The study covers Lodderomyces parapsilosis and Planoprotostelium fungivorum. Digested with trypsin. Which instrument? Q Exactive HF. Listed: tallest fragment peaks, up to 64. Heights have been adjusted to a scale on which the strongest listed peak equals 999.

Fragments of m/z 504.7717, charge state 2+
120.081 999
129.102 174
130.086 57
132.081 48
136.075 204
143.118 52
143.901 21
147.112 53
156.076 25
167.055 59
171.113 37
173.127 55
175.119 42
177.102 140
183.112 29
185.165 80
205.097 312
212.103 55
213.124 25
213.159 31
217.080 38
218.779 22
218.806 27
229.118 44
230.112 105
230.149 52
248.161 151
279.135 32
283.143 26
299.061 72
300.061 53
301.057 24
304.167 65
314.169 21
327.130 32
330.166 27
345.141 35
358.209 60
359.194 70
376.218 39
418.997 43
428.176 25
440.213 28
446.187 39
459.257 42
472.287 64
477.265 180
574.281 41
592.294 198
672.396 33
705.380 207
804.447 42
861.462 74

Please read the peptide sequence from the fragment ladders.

The precursor has m/z 504.7717 and charge 2+, which gives a neutral mass of 1007.529 Da.

y ladder, starting at 19.018 for water plus a proton, read from the C-terminus:
y1 147.112: +128.094 = K
y2 248.161: +101.049 = T
y3 376.218: +128.057 = Q
y4 477.265: +101.047 = T
y5 592.294: +115.029 = D
y6 705.380: +113.086 = L/I
y7 804.447: +99.067 = V
y8 861.462: +57.015 = G
Last y ion to whole peptide (MH+): 147.07 = F

The b ions, taken from the N-terminus, build up from a proton (1.007):
b2 205.097: +204.090 = maybe F + G; order not shown
b3 304.167: +99.070 = V

The peptide that matches is FGVIDTQTK, with a calculated mass of 1007.529 Da. The masses do not tell L from I, so that choice is not read from the ladders.

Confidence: 0.99
Ion assignments: 147.112 = y1, 248.161 = y2, 376.218 = y3, 477.265 = y4, 592.294 = y5, 705.380 = y6, 804.447 = y7, 861.462 = y8, 205.097 = b2, 304.167 = b3, 129.102 = y1-H2O, 130.086 = y1-NH3, 230.149 = y2-H2O, 358.209 = y3-H2O, 359.194 = y3-NH3, 459.257 = y4-H2O, 574.281 = y5-H2O, 177.102 = a2, 185.165 = int(VI-CO), 212.103 = int(TQ-H2O), 213.159 = int(VI), 217.080 = int(DT), 229.118 = int(ID), 230.112 = int(TQ), 327.130 = int(DTQ-H2O), 330.166 = int(IDT), 345.141 = int(DTQ), 446.187 = int(DTQT), 120.081 = F immonium